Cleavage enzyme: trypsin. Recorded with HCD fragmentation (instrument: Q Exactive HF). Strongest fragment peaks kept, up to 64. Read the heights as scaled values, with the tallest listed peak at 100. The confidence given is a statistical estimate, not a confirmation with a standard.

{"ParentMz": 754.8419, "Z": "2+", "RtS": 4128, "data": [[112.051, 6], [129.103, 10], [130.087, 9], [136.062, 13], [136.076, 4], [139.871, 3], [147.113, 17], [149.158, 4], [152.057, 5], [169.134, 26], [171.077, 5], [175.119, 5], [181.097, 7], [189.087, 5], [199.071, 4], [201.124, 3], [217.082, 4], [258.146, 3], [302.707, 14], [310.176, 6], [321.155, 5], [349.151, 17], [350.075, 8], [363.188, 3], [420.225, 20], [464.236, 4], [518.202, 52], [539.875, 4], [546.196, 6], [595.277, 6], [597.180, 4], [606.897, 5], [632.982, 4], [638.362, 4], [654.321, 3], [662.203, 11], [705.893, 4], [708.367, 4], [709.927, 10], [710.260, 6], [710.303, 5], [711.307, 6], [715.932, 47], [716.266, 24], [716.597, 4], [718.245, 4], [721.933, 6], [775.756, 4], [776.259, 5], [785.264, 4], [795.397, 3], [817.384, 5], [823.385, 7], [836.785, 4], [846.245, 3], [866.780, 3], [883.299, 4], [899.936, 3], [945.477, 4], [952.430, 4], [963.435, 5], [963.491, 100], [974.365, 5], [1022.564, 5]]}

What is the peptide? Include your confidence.
[Gln->pyro-Glu]-QGT[Phospho]PVPASGQAAAYK (prob. 99%)

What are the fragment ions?
| m/z | ion |
|---|---|
| 147.113 | y1+ +K |
| 310.176 | y2+ +Y |
| 708.367 | y7+ |
| 795.397 | y8+ +S |
| 963.491 | y10+ +PA |
| 350.075 | b3+ +[Gln->pyro-Glu]-QGT[Phospho] |
| 546.196 | b5+ +PV |
| 129.103 | y1-H2O+ |
| 130.087 | y1-NH3+ |
| 945.477 | y10-H2O+ |
| 349.151 | b4-H3PO4+ |
| 518.202 | a5+ |
| 136.076 | imm(Y) |

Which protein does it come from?
Voltage-dependent R-type calcium channel subunit alpha-1E (CACNA1E, Q15878), residues 26 to 40.

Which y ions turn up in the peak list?
y1, y2, y7, y8 and y10.

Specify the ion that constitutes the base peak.
m/z 963.491 is y10+: the last 10 residues (PASGQAAAYK), charge 1+.